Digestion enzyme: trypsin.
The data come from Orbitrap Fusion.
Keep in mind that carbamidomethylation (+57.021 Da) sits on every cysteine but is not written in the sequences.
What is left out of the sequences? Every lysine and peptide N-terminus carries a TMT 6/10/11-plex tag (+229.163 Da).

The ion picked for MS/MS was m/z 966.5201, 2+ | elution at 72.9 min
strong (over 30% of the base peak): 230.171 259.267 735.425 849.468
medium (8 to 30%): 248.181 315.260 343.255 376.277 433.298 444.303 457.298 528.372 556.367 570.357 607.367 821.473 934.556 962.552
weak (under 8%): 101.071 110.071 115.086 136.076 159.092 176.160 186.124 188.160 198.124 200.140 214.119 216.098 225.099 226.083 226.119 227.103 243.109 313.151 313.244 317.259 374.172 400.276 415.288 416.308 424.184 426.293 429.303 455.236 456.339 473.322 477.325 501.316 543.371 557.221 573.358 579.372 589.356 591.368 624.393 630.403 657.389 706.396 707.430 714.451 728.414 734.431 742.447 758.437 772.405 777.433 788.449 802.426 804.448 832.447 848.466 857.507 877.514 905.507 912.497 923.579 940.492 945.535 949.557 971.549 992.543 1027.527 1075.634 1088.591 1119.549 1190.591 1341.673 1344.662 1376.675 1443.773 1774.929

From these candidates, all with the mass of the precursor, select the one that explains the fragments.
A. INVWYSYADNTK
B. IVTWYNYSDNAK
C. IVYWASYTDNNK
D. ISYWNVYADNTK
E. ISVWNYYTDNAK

Answer: A

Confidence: secure
Peak labels: 136.08 (immonium Y), 159.09 (immonium W), 230.17 (cleaved tag), 315.26 (a1), 343.26 (b1), 376.28 (y1), 429.30 (a2), 457.30 (b2), 477.33 (y2), 528.37 (a3), 556.37 (b3), 573.36 (y3-18), 591.37 (y3), 706.40 (y4), 714.45 (a4), 742.45 (b4), 777.43 (y5), 877.51 (a5), 905.51 (b5), 940.49 (y6), 992.54 (b6), 1027.53 (y7), 1190.59 (y8), 1341.67 (b9), 1376.68 (y9)